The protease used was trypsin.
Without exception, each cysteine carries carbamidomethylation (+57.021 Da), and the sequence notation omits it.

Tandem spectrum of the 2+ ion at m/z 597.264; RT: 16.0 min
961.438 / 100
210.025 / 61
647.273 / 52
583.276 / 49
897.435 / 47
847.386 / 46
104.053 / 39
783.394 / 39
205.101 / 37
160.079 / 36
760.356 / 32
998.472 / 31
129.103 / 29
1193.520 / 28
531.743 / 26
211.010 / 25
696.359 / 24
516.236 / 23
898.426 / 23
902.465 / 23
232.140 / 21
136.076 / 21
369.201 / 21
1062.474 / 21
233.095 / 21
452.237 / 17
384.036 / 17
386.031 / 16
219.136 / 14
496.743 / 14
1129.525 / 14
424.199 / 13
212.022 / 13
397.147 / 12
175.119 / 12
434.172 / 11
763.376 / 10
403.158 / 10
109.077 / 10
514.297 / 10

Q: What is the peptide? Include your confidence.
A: MTNSLMM(+15.99)HGR (0.95)

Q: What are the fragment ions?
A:
- y8, 961.44
- y5, 647.27
- y5-CH4SO, 583.28
- y8-CH4SO, 897.44
- y7, 847.39
- M immonium, 104.05
- y7-CH4SO, 783.39
- a2, 205.10
- y6, 760.36
- p, 1193.52
- y9++, 531.74
- y6-CH4SO, 696.36
- y4, 516.24
- y2, 232.14
- y3, 369.20
- y9, 1062.47
- b2, 233.10
- y4-CH4SO, 452.24
- y7++, 424.20
- y1, 175.12
- b4, 434.17

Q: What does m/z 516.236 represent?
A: m/z 516.236 is assigned as y4, that is, the last 4 residues (MHGR), charge 1+.